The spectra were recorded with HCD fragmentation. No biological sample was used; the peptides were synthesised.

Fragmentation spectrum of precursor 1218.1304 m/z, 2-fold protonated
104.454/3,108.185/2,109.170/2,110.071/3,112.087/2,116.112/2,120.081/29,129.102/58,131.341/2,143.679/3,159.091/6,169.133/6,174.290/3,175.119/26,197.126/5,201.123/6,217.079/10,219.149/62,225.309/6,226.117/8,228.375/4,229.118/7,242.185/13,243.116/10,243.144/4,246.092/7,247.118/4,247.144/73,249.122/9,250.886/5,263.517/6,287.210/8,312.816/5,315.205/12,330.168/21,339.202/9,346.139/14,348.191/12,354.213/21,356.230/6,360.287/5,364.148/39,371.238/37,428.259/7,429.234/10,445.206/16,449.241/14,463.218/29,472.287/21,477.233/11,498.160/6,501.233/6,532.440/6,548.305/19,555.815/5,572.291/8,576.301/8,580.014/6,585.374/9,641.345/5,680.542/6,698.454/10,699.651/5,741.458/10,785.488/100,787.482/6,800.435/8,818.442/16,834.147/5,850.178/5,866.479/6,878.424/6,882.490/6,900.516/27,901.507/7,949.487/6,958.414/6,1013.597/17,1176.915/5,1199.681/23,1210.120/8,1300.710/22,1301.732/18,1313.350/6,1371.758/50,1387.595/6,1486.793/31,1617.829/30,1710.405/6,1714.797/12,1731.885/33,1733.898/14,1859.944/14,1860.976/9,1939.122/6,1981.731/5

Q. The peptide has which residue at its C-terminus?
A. R = arginine.

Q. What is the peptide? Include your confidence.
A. VFTDLKNMDATWLDSLLTPVR
Confidence: very high, 99%
Next best: none found

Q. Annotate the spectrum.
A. 112.09 -> Imm-R-NH3, 120.08 -> Imm-F, 159.09 -> Imm-W, 175.12 -> y(1), 201.12 -> int SL, 219.15 -> a(2), 229.12 -> int DL, 242.19 -> int LK, 243.14 -> int KN, 246.09 -> int NM, 247.14 -> b(2), 249.12 -> int FT, 330.17 -> int TDL, 346.14 -> int FTD-H2O, 348.19 -> b(3), 354.21 -> y(3)-NH3, 356.23 -> int LKN, 364.15 -> int FTD, 371.24 -> y(3), 429.23 -> int LDSL, 445.21 -> b(4)-H2O, 463.22 -> b(4), 472.29 -> y(4), 477.23 -> int FTDL, 548.31 -> a(5), 576.30 -> b(5), 585.37 -> y(5), 698.45 -> y(6), 785.49 -> y(7), 800.44 -> b(7)-H2O, 818.44 -> b(7), 882.49 -> y(8)-H2O, 900.52 -> y(8), 949.49 -> b(8), 1013.60 -> y(9), 1199.68 -> y(10), 1300.71 -> y(11), 1371.76 -> y(12), 1486.79 -> y(13), 1617.83 -> y(14), 1731.89 -> y(15), 1859.94 -> y(16)

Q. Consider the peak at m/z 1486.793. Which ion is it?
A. m/z 1486.793 is identified as y(13), representing the last 13 residues (DATWLDSLLTPVR), charge 1+.

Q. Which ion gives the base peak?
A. m/z 785.488 is due to y(7), that is, the last 7 residues (SLLTPVR), charge 1+.

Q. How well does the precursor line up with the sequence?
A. The m/z should be 1218.1356 in theory, so the error is -4.3 ppm.

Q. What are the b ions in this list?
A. b2, b3, b4, b5, b7 and b8.